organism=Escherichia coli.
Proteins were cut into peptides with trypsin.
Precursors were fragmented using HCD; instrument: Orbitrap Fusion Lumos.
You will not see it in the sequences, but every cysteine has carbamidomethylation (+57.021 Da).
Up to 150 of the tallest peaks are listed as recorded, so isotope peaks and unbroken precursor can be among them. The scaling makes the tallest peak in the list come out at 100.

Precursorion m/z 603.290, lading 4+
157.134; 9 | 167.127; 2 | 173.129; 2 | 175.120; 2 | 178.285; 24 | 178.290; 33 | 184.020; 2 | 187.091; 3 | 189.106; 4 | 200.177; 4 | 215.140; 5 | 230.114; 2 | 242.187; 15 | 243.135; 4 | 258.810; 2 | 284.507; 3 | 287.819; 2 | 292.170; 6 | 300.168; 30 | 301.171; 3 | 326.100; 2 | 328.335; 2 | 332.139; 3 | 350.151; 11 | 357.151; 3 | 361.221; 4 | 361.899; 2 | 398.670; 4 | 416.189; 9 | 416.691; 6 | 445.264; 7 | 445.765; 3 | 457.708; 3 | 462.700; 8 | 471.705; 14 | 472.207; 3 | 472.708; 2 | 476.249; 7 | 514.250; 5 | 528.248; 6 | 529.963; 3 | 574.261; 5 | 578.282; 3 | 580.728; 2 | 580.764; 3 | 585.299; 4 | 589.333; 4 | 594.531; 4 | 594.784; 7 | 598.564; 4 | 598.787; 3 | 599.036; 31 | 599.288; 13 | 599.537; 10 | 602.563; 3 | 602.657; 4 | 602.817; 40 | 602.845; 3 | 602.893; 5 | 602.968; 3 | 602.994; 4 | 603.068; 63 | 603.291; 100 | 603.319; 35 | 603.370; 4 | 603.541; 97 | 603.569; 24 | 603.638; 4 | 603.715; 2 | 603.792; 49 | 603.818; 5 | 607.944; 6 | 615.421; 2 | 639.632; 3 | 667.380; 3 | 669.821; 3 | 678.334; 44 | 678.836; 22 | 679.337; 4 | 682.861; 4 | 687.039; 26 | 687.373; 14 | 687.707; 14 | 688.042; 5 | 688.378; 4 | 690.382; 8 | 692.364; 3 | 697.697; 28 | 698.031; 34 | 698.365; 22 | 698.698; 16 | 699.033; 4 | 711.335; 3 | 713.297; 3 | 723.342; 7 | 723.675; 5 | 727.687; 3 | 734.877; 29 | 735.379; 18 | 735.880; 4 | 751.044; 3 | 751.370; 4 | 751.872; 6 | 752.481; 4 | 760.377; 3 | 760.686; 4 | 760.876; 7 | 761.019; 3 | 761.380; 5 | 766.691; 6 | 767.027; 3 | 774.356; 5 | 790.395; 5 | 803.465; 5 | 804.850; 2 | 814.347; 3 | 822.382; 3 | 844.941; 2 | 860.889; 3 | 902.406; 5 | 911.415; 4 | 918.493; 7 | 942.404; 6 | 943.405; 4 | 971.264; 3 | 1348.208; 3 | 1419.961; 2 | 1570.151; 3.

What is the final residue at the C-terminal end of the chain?
Arginine, written R.

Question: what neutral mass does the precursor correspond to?
It is 2409.131 Da, since (m/z − 1.00728) × 4 gives that value.

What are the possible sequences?
1) LEEHGM(+15.99)TQLGENHDITLDVSR (99%)

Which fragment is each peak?
603.291 parent++++; 603.541 parent++++ isotope; 678.334 y12++; 599.036 parent-NH3++++; 734.877 y13++; 678.836 y12++ isotope; 735.379 y13++ isotope; 471.705 b8++; 599.288 parent-NH3++++ isotope; 599.537 parent-NH3++++ 2nd isotope; 462.700 b8-H2O++; 690.382 y6; 476.249 y4; 918.493 y8; 723.342 y19+++; 528.248 b9++; 607.944 b16+++; 942.404 b8; 803.465 y7; 902.406 b16-H2O++; 574.261 b15+++; 790.395 y14-NH3++; 215.140 a2; 723.675 y19+++ isotope; 943.405 b8 isotope; 589.333 y5; 398.670 b7-H2O++; 679.337 y12++ 2nd isotope; 735.880 y13++ 2nd isotope; 361.221 y3; 585.299 y10++; 243.135 b2; 911.415 b16++; 472.207 b8++ isotope; 860.889 b15++; 598.787 parent-H2O++++; 713.297 b6; 669.821 y12-NH3++; 357.151 b6++; 814.347 b7; 230.114 y4-NH3++; 472.708 b8++ 2nd isotope; 175.120 y1

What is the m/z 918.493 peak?
The ion y8 accounts for m/z 918.493: the last 8 residues (DITLDVSR), charge 1+.

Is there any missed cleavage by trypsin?
It has none.

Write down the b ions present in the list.
b2, b6, b7, b8, b9, b15 and b16.

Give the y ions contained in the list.
y1, y3, y4, y5, y6, y7, y8, y10, y12, y13 and y19.